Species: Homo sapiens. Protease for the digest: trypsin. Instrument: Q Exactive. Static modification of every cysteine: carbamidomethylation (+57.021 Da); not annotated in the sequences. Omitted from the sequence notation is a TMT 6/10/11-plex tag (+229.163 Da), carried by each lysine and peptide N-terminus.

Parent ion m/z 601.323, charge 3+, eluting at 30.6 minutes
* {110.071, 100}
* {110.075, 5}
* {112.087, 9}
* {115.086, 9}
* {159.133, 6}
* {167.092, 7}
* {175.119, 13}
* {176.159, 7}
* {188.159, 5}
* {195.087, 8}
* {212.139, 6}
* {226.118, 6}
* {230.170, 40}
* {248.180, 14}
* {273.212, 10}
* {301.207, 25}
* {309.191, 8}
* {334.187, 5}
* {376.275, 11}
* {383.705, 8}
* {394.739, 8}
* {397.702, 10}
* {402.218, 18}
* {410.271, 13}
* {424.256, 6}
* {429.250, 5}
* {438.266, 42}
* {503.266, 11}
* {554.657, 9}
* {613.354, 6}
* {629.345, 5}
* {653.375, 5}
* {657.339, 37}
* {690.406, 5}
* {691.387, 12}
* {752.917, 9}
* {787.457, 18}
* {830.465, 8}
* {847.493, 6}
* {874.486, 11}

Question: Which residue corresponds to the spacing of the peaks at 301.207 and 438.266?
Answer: The residue matching the gap of 137.059 is histidine (H), residue mass 137.059.

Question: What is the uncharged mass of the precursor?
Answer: 1800.947 Da, the result of (m/z minus 1.00728) times 3.

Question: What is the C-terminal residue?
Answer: Arginine, written R.

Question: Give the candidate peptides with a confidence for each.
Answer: AHPPRS[Phospho]PPPRPQR
Posterior probability: 99%
Other candidates: n/a

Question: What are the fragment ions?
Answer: Imm-H 110.071, Imm-R-NH3 112.087, y1 175.119, int. PQ 226.118, whole tag 230.170, a1 273.212, b1 301.207, b5²⁺ 394.739, a2 410.271, b6-H3PO4²⁺ 429.250, b2 438.266, y7-NH3 830.465, y7 847.493

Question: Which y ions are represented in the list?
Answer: y1 and y7.